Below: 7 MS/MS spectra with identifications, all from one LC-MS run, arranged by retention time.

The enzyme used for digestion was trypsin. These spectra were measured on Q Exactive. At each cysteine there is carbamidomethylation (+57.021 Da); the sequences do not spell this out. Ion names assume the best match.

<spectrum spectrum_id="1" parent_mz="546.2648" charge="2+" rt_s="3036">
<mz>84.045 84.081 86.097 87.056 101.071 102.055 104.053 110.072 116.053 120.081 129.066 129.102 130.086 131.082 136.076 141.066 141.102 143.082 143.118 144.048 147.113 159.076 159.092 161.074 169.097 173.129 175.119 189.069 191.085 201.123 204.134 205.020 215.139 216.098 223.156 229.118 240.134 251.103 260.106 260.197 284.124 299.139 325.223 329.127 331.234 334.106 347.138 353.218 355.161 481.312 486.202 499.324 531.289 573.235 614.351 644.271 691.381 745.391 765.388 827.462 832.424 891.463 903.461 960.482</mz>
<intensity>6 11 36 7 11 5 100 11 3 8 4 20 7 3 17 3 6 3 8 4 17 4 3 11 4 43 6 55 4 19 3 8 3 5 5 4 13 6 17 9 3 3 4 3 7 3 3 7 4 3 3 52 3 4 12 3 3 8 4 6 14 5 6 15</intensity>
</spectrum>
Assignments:
- y1, 147.113
- y2, 260.197
- y3, 331.234
- y5, 499.324
- y6, 614.351
- y7, 745.391
- y8, 832.424
- y9, 903.461
- y10, 960.482
- b2, 189.069
- b3, 260.106
- b4, 347.138
- y1-H2O, 129.102
- y1-NH3, 130.086
- b4-H2O, 329.127
- a2, 161.074
- GA-CO internal, 101.071
- GA internal, 129.066
- AS-CO internal, 131.082
- AS-H2O internal, 141.066
- PA-CO internal, 141.102
- AA internal, 143.082
- AS internal, 159.076
- PA internal, 169.097
- GAS internal, 216.098
- PAA internal, 240.134
- DPA internal, 284.124
- SMD internal, 334.106
- PAAL internal, 353.218
- DPAA internal, 355.161
- immonium K-NH3, 84.081
- immonium L/I, 86.097
- immonium M, 104.053
Top candidate: MGASMDPAALK
How sure: almost certain
Formula: C45H78N12O15S2 | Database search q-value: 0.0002 | Observed mass: 1090.515 Da | Stretches of unproven order: P7-A8

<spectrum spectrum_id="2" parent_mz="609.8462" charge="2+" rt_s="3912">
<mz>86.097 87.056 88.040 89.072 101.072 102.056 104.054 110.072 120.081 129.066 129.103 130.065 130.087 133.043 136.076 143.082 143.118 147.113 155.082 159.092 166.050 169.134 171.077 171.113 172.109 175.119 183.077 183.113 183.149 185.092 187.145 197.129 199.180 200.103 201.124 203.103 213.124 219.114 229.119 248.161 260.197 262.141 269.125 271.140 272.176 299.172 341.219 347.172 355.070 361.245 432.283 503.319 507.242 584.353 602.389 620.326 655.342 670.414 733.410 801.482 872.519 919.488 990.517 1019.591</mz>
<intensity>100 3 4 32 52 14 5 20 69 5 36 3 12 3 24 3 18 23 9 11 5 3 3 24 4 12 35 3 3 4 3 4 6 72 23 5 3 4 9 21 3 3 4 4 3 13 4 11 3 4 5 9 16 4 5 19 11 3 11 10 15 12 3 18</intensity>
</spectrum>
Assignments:
- y1, 147.113
- y2, 260.197
- y3, 361.245
- y4, 432.283
- y5, 503.319
- y6, 602.389
- y8, 801.482
- y9, 872.519
- y10, 1019.591
- b2, 200.103
- b3, 347.172
- y1-H2O, 129.103
- y1-NH3, 130.087
- b2-NH3, 183.077
- a2, 172.109
- AA internal, 143.082
- VA-CO internal, 143.118
- VA internal, 171.113
- FA internal, 219.114
- AAQ internal, 271.140
- AQV internal, 299.172
- immonium L/I, 86.097
- immonium Q, 101.072
- immonium F, 120.081
Top candidate: AQFAAQVAATLK
How sure: almost certain
Formula: C55H91N15O16 | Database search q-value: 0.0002 | Observed mass: 1217.678 Da | Stretches of unproven order: A1-Q2, A5-Q6

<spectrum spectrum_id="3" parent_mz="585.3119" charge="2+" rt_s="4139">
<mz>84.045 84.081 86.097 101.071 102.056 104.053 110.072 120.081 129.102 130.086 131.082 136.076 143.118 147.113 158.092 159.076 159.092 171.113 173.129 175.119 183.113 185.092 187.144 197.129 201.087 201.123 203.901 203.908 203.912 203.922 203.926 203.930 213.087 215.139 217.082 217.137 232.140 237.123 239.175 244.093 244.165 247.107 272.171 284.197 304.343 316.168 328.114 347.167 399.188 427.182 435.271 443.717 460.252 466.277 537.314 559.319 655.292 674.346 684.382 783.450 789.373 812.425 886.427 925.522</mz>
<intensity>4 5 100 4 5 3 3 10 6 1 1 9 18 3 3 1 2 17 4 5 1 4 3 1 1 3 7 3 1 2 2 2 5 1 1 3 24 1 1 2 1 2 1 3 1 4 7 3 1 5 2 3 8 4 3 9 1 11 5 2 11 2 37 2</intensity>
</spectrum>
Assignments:
- y1, 175.119
- y2, 232.140
- y3, 347.167
- y4, 460.252
- y5, 559.319
- y6, 674.346
- y7, 789.373
- y8, 886.427
- y8++, 443.717
- b2, 171.113
- b3, 284.197
- y1-NH3, 158.092
- a2, 143.118
- PD-CO internal, 185.092
- PD internal, 213.087
- PDD internal, 328.114
- PDDV internal, 427.182
- PDDVID internal, 655.292
- immonium L/I, 86.097
Top candidate: GIIPDDVIDGR
How sure: almost certain
Formula: C50H84N14O18 | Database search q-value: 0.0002 | Observed mass: 1168.609 Da | Stretches of unproven order: G1-I2

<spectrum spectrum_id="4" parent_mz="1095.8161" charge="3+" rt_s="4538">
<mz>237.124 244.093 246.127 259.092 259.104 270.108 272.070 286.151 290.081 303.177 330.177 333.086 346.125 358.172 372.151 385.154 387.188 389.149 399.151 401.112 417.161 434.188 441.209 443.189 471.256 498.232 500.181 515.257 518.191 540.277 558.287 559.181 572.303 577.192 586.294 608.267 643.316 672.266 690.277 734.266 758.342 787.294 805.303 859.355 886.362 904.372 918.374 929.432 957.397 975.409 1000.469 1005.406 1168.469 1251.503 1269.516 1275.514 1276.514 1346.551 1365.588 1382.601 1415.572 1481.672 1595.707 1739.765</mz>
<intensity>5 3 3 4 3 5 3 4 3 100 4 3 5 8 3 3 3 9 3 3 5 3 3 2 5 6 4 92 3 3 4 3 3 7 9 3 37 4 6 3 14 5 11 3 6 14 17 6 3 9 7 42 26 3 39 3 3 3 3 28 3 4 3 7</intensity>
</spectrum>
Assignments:
- y2, 303.177
- y4, 515.257
- y5, 586.294
- y6, 643.316
- y7, 758.342
- y8, 918.374
- y9, 1005.406
- y10, 1168.469
- y11, 1269.516
- y12, 1382.601
- y13, 1481.672
- y14, 1595.707
- y16, 1739.765
- b4, 417.161
- b5, 577.192
- b6, 690.277
- b7, 805.303
- b8, 904.372
- b9, 975.409
- b12, 1275.514
- b13, 1346.551
- y2-NH3, 286.151
- y4-NH3, 498.232
- y11-H2O, 1251.503
- b3-H2O, 270.108
- b4-H2O, 399.151
- b5-H2O, 559.181
- b6-H2O, 672.266
- b7-H2O, 787.294
- b8-H2O, 886.362
- b9-H2O, 957.397
- b14-H2O, 1415.572
- NE internal, 244.093
- EE internal, 259.092
- GSN internal, 259.104
- EC-H2O internal, 272.070
- EC internal, 290.081
- CDG internal, 333.086
- SEE internal, 346.125
- GSNV internal, 358.172
- AGNE internal, 372.151
- CLD internal, 389.149
- ECLD internal, 518.191
- b12 isotope, 1276.514
Top candidate: ASEECLDVAGNEASIGSNVLTYSCDGAPDQR
How sure: almost certain
Formula: C132H209N39O55S2 | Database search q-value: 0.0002 | Observed mass: 3284.426 Da | Stretches of unproven order: A1-E4, G10-E12, S14-I15, G16-S17, P28-D29, Q30-R31

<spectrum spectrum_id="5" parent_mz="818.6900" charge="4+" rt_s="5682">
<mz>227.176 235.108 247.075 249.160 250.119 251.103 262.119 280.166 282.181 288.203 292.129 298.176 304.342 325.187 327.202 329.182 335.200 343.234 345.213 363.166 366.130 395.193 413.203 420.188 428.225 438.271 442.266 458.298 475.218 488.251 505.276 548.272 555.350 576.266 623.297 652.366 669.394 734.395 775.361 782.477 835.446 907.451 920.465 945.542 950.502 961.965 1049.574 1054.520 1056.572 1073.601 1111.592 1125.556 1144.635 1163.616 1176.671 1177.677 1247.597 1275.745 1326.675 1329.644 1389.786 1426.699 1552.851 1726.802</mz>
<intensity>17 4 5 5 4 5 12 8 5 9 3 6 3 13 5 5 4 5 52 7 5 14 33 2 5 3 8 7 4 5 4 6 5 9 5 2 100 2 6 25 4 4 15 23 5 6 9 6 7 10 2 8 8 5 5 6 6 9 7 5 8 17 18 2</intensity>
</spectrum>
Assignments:
- y3, 345.213
- y4, 458.298
- y6, 669.394
- y6++, 335.200
- y7, 782.477
- y8, 945.542
- y9, 1073.601
- y10, 1144.635
- b2, 227.176
- b4, 442.266
- b5, 555.350
- b11, 1176.671
- b12, 1275.745
- b13, 1389.786
- b14, 1552.851
- y3-H2O, 327.202
- y6-NH3, 652.366
- y9-NH3, 1056.572
- YA internal, 235.108
- PLS-H2O internal, 280.166
- QY internal, 292.129
- PLS internal, 298.176
- IPN internal, 325.187
- ISQ internal, 329.182
- YAQ internal, 363.166
- SDY internal, 366.130
- PLSD internal, 413.203
- IPNL internal, 438.271
- NYPL internal, 488.251
- PLSDY internal, 576.266
- b11 isotope, 1177.677
Top candidate: IISQLTIQHAAVNYPLSDYAQYIPNLPTK
How sure: almost certain
Formula: C151H235N37O44 | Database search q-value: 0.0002 | Observed mass: 3270.731 Da | Stretches of unproven order: S3-Q4, T6-A11, P15-Y19, P24-N25, P27-K29

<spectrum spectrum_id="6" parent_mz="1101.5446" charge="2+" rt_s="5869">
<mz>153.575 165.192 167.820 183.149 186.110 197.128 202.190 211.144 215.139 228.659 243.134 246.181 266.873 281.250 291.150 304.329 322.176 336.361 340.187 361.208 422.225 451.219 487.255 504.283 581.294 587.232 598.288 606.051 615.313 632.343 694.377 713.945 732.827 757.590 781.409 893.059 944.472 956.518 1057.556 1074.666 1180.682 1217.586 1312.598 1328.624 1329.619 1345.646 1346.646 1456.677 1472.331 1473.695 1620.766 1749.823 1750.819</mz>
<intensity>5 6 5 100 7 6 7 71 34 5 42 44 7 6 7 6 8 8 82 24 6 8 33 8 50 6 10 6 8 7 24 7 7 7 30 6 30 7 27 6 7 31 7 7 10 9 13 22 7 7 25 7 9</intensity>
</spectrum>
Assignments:
- y2, 246.181
- y3, 361.208
- y5, 581.294
- y6, 694.377
- y7, 781.409
- y8, 944.472
- y9, 1057.556
- y10, 1217.586
- y11, 1345.646
- y12, 1473.695
- y13, 1620.766
- y14, 1749.823
- b2, 243.134
- b3, 340.187
- y11-NH3, 1328.624
- y12-NH3, 1456.677
- b3-H2O, 322.176
- a2, 215.139
- PL-CO internal, 183.149
- PL internal, 211.144
- PLEF internal, 487.255
- PLEFQ internal, 615.313
- y11-NH3 isotope, 1329.619
- y11 isotope, 1346.646
- y14 isotope, 1750.819
Top candidate: LEPLEFQQCLYSLGYDVK
How sure: almost certain
Formula: C101H152N22O31S | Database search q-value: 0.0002 | Observed mass: 2201.075 Da | Stretches of unproven order: L1-E2, G14-Y15, V17-K18

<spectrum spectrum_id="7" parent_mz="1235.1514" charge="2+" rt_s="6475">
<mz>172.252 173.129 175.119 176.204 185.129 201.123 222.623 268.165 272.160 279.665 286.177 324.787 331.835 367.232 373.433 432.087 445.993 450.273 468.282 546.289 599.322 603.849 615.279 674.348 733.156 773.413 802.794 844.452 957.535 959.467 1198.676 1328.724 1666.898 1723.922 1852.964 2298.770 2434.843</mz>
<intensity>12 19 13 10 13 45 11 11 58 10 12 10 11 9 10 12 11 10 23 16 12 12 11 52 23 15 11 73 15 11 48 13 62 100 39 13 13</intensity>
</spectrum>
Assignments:
- y1, 175.119
- y4, 546.289
- y5, 674.348
- y6, 773.413
- y7, 844.452
- y8, 957.535
- y10, 1198.676
- y14, 1666.898
- y15, 1723.922
- y16, 1852.964
- b2, 201.123
- b3, 272.160
- b4-H2O, 367.232
- b5-H2O, 468.282
- b6-H2O, 599.322
- a2, 173.129
- IA internal, 185.129
- GPL internal, 268.165
- ALT internal, 286.177
Top candidate: SIALTMEGPLEEQLLAVQELER
How sure: almost certain
Formula: C107H181N27O37S | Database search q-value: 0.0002 | Observed mass: 2468.288 Da | Stretches of unproven order: S1-I2, L4-M6, P9-E12, Q13-L14, E19-E21